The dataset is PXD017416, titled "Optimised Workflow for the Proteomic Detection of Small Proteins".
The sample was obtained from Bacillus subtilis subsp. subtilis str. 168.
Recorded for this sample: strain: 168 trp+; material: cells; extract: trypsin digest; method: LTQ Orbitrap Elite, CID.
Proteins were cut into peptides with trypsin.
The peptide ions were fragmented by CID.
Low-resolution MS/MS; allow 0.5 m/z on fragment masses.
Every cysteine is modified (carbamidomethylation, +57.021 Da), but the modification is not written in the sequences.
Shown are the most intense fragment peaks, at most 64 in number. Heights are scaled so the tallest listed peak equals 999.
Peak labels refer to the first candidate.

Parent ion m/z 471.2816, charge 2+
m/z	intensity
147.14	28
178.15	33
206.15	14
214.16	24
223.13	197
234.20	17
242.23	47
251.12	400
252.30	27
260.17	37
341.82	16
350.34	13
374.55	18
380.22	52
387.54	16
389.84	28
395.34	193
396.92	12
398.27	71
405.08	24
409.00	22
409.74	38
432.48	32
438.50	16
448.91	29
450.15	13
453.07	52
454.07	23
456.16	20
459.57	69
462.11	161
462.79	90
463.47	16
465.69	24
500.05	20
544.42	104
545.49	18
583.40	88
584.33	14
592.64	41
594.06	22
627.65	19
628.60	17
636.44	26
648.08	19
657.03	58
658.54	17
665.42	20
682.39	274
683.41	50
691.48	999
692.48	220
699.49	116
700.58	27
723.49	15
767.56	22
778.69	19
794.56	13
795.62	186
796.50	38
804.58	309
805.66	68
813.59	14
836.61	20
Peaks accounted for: 691.48: y6, 251.12: b2, 804.58: y7, 682.39: b6, 692.48: y6+i, 223.13: a2, 795.62: b7, 462.11: parent-H2O(2+), 544.42: y5, 583.40: b5, 398.27: b3, 805.66: y7+i, 380.22: b3-H2O, 683.41: b6+i, 242.23: y2-H2O, 796.50: b7+i, 260.17: y2, 147.14: y1, 767.56: a7, 665.42: b6-NH3, 545.49: y5+i, 584.33: b5+i
First choice: HLFANVIK (near certain)
Mods: none; Theoretical neutral mass: 940.5494 Da; Mass error: -0.8 ppm; Share of listed intensity explained: 72%; Species: Bacillus subtilis; Measured neutral mass: 940.549 Da; Peptide ends: one end was not made by the enzyme; Order not fixed by the main ion series: A4-N5